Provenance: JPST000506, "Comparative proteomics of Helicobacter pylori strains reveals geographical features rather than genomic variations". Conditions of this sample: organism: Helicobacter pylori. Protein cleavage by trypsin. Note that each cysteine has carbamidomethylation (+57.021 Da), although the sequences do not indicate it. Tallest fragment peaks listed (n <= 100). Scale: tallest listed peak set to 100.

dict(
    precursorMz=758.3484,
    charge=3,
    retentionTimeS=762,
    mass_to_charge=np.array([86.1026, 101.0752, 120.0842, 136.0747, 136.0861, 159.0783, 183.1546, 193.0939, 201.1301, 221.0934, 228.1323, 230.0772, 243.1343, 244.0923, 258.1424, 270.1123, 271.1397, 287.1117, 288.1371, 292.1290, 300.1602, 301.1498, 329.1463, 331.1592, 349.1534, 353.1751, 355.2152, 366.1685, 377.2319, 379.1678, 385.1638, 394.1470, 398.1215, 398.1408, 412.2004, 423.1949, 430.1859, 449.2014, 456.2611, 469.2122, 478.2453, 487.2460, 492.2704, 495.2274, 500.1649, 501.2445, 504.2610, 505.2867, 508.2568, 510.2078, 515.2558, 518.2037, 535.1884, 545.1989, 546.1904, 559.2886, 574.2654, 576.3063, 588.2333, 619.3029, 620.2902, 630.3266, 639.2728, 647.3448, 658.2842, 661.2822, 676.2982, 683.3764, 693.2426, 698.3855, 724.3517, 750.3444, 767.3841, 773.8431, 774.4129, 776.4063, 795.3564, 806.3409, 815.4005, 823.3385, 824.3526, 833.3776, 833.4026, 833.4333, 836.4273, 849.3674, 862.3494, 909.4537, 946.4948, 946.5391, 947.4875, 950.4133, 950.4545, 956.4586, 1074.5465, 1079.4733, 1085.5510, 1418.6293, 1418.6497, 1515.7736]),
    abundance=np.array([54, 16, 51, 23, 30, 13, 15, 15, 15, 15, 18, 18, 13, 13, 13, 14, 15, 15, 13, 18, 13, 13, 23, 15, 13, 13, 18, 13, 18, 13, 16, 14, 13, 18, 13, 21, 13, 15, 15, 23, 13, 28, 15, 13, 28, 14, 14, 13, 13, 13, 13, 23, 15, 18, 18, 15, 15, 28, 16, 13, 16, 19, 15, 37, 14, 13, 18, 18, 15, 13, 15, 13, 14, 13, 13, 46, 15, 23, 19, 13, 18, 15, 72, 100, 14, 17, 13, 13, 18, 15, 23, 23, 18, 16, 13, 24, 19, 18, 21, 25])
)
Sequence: ENDGVFMSVGYQIGEAAQMVK
Confidence: fairly confident, 90%
Molecular formula: C98H153N25O33S2
Calculated mass: 2272.0504 Da
Explained intensity: 20%
Bond coverage: 9 of 20
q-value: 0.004
Specificity: one end was not made by the enzyme
Order taken from the database: E1-N2, D3-G10, Q18-K21
Fragment assignments:
ion	m/z
y8	833.4333
y7	776.4063
y6	647.3448
y5	576.3063
immonium Y	136.0747
y8-H2O	815.4005
y6-NH3	630.3266
y9	946.4948
y5-NH3	559.2886
y11++	619.3029
y10	1074.5465
b2	244.0923
b8-H2O	862.3494
b4-H2O	398.1215
y4	505.2867